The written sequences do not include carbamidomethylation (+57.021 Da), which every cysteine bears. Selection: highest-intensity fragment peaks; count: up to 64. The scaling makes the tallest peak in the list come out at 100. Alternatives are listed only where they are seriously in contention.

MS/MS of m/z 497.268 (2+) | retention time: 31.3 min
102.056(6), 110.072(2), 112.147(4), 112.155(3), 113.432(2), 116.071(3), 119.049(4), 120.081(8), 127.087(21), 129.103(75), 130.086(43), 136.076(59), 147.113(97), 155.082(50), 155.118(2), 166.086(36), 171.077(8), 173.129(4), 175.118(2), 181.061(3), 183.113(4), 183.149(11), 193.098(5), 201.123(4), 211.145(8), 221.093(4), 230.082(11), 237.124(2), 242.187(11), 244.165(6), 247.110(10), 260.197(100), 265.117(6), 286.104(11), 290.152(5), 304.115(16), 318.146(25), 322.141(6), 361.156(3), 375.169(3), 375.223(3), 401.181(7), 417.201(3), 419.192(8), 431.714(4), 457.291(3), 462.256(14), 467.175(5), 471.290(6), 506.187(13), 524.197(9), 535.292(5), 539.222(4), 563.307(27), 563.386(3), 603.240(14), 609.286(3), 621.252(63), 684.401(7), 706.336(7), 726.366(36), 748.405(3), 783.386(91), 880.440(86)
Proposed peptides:
#1 IPGYTSDIK (near certain, 99%)
Modifications: none
Precursor neutral mass: 992.521 Da
Peak assignments:
mz,ion
127.087,int. PG-CO
129.103,y1-H2O
130.086,y1-NH3
136.076,imm(Y)
147.113,y1
155.082,int. PG
183.149,a2
193.098,int. GY-CO
211.145,b2
221.093,int. GY
237.124,int. YT-CO
242.187,y2-H2O
260.197,y2
265.117,int. YT
286.104,int. TSD-H2O
304.115,int. TSD
318.146,int. PGY
322.141,int. GYT
375.223,y3
417.201,int. TSDI
419.192,int. PGYT
431.714,y8-H2O++
462.256,y4
467.175,int. YTSD
563.307,y5
621.252,int. PGYTSD
726.366,y6
783.386,y7
880.440,y8

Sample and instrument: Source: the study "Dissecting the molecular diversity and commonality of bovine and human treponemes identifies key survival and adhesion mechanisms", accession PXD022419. Conditions of this sample: organism: Treponema pedis; material: cell pellet. Enzymatic digestion was performed using trypsin. Measurements were performed with Q Exactive as the instrument.